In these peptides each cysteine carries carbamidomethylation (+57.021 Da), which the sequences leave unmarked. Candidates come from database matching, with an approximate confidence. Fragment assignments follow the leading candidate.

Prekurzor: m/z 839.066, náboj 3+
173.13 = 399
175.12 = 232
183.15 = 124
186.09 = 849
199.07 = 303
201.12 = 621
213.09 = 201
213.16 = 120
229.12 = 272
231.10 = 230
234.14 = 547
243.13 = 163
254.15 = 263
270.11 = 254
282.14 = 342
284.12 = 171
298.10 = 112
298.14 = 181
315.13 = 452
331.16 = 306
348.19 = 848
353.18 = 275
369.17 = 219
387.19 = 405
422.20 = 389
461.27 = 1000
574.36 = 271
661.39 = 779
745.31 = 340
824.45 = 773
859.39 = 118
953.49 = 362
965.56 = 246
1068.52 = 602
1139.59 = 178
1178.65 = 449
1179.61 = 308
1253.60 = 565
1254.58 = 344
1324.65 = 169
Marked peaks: 173.13: internal SI-CO; 186.09: b2; 201.12: internal SI; 213.09: internal TE-H2O; 213.16: internal IV; 231.10: internal TE; 234.14: y2; 243.13: internal EI; 298.10: b3-NH3; 315.13: b3; 331.16: y3-NH3; 348.19: y3; 387.19: internal VDTA; 461.27: y4; 574.36: y5; 661.39: y6; 745.31: b7-H2O; 824.45: y7; 859.39: b8-NH3; 953.49: y8; 1068.52: y9; 1253.60: y11; 1324.65: y12
Candidate: GQEFATEIVDTAGQDEYSILNSK, 99%
Modifications: none
Monoisotopic mass: 2514.1762 Da
Bond coverage: 12 of 22
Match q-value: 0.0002
Protein's organism: Verticillium dahliae
Neutral mass: 2514.176 Da

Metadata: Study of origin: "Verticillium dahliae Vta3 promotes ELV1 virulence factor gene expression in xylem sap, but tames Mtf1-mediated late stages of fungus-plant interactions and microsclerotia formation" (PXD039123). Material from Verticillium dahliae JR2 was analysed. The sample was digested using trypsin. Analysis was carried out on Q Exactive HF. Fragment peaks have been charge-reduced to 1+ wherever their charge could be determined.